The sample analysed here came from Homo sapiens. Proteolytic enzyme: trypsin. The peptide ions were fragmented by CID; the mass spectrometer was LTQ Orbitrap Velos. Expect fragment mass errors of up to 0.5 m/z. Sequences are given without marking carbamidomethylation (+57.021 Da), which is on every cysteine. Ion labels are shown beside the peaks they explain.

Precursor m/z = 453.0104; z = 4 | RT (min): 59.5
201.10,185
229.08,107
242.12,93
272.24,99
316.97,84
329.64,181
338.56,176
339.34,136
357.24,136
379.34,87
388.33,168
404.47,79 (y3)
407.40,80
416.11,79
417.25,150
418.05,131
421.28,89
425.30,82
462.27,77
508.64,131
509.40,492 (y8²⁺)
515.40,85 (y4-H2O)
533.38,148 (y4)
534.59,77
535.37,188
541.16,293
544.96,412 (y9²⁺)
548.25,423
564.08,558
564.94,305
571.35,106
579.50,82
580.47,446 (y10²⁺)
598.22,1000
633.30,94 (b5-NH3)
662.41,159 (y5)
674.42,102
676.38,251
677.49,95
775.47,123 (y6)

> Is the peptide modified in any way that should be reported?
Yes. What should be reported: a heavy SILAC label on K2, a heavy SILAC label on K14 and a heavy SILAC label on K15.

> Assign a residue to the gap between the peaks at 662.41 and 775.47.
Gap of 113.06 observed, consistent with residue mass 113.08 for leucine or isoleucine (L/I).

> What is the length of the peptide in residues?
Peptide length = 15 residues.

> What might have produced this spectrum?
QK[+8.0142]QQEAALELEELK[+8.0142]K[+8.0142] - 99%

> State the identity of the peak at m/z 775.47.
m/z: 775.47 | Ion: y6 | Description: the last 6 residues (LEELKK), charge 1+

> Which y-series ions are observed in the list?
y3, y4, y5, y6, y8, y9 and y10.

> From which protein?
Caldesmon (CALD1, Q05682), residues 556 to 570.